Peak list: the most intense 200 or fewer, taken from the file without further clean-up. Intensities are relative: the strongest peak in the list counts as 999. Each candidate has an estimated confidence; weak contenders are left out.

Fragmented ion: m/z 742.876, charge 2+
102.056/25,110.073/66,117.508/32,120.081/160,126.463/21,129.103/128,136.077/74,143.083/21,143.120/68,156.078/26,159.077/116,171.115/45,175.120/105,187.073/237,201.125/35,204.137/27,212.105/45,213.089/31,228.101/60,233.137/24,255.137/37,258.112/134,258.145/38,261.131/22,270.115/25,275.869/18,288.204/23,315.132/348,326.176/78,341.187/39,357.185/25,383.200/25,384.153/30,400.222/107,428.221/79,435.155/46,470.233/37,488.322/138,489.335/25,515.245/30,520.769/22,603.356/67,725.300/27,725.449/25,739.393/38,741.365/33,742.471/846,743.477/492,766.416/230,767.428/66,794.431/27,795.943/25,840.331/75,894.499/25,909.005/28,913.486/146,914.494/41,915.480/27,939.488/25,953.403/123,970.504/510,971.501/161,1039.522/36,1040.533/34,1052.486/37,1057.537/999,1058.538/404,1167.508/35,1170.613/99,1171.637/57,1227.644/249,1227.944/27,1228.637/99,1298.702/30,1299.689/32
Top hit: DAAGLSGFYDTVLR (0.99)
Modified residues: none | Matched intensity: 62% | Bonds covered: 11 of 13 | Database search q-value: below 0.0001 | Stretches of unproven order: D1-A2, T11-V12
Annotated peaks: 1057.54 [y9]; 970.50 [y8]; 1058.54 [y9 13C]; 315.13 [b4]; 1227.64 [y11]; 187.07 [b2]; 766.42 [y6]; 971.50 [y8 13C]; 120.08 [imm F]; 913.49 [y7]; 488.32 [y4]; 258.11 [b3]; 159.08 [a2]; 400.22 [a5]; 175.12 [y1]; 1170.61 [y10]; 1228.64 [y11 13C]; 428.22 [b5]; 136.08 [imm Y]; 143.12 [int(GL-CO)]; 603.36 [y5]; 171.12 [int(GL)]; 914.49 [y7 13C]; 258.15 [int(GLS)]; 1039.52 [y9-H2O]; 201.13 [int(LS)]; 1040.53 [y9-H2O 13C]; 515.25 [b6]; 1298.70 [y12]; 288.20 [y2]; 520.77 [y9-NH3++]; 143.08 [int(AA)]

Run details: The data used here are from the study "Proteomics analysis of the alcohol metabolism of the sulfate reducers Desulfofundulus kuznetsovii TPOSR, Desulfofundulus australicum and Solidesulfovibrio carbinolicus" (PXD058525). Sample conditions: material: cells; genotype: wild type; treatment: electron donor: methanol; dose: 20 mM; medium: sulfate basal medium with cobalt and vitamin B12; time: mid-exponential phase. The proteins were cleaved with trypsin. MS2 spectra: HCD, acquired on Orbitrap Exploris 480.